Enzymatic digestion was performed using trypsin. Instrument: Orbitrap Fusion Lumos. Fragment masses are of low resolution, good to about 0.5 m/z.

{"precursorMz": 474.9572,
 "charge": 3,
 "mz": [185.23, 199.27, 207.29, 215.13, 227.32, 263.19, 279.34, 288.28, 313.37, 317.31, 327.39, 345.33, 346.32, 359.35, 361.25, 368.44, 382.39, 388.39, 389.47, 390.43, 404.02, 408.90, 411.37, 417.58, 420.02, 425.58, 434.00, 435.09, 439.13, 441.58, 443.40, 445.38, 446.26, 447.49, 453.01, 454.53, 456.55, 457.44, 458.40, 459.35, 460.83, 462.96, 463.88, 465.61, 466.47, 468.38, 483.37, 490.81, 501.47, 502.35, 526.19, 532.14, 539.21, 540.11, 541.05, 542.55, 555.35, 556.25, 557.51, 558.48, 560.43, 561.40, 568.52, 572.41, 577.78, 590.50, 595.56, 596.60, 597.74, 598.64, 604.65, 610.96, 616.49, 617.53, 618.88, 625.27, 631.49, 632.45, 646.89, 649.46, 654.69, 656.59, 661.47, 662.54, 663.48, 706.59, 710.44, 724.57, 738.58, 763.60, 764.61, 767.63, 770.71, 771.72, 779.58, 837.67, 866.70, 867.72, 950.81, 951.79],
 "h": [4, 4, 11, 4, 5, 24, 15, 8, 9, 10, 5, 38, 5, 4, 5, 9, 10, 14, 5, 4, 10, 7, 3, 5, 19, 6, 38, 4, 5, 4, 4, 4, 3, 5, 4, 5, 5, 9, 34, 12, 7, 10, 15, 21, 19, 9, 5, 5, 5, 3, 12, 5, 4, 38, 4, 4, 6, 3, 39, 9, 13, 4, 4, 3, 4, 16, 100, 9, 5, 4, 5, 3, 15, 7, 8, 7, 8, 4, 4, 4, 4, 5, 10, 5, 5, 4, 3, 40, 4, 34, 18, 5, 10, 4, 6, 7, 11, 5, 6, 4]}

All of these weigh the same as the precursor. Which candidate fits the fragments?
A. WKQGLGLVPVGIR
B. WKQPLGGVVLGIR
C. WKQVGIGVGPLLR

Selected: B, WKQPLGGVVLGIR.

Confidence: 99%
Peak identities: 288.28 -> y2 +IR, 345.33 -> y3 +G, 458.40 -> y4 +L, 557.51 -> y5 +V, 279.34 -> y5++, 656.59 -> y6 +V, 770.71 -> y8 +GG, 443.40 -> b3 +WKQ, 710.44 -> b6 +PLG, 434.00 -> b8++ +GV, 483.37 -> b9++ +V, 540.11 -> b10++ +L, 866.70 -> b8 or y9-NH3, 459.35 -> y4 isotope, 558.48 -> y5 isotope, 771.72 -> y8 isotope